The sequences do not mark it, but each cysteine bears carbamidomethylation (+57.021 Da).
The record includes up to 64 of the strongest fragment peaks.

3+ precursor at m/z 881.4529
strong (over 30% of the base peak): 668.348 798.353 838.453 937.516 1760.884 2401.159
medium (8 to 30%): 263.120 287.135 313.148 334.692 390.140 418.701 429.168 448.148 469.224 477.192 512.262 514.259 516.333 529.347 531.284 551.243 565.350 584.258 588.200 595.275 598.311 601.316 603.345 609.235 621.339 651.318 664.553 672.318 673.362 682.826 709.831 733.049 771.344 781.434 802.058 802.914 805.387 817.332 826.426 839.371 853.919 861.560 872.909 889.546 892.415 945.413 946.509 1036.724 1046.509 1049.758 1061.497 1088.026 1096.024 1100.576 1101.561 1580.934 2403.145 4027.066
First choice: KLPLEEDVDFINEYVGLHNELR
Assignment confidence: 0.90
Also possible: n/a
PTMs: none; Calculated monoisotopic mass: 2641.3388 Da; Matched intensity: 34%; Bond coverage: 8 of 21; Protein match: GLIPR1-like protein 2 (Glipr1l2, Q9CQ35); Location: 41-62; Specificity: one end was not made by the enzyme
Fragment ions: 531.284 = y4; 668.348 = y5; 781.434 = y6; 838.453 = y7; 937.516 = y8; 1100.576 = y9; 1096.024 = y18^2; 2401.159 = y20; 514.259 = y4-NH3; 651.318 = y5-NH3; 584.258 = int(PLEED)

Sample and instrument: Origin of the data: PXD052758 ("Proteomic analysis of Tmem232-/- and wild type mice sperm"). Sample source (organism): Mus musculus. The study asks how loss of the transmembrane protein TMEM232 causes immotile, malformed sperm and male infertility in mice. Sperm from caudal epididymides of three Tmem232 knockout and three wild-type adult mice were compared by TMT-labelled quantitative proteomics. Cleavage enzyme: trypsin. The mass spectrometer was timsTOF Pro. Fragment peaks have been charge-reduced to 1+ wherever their charge could be determined.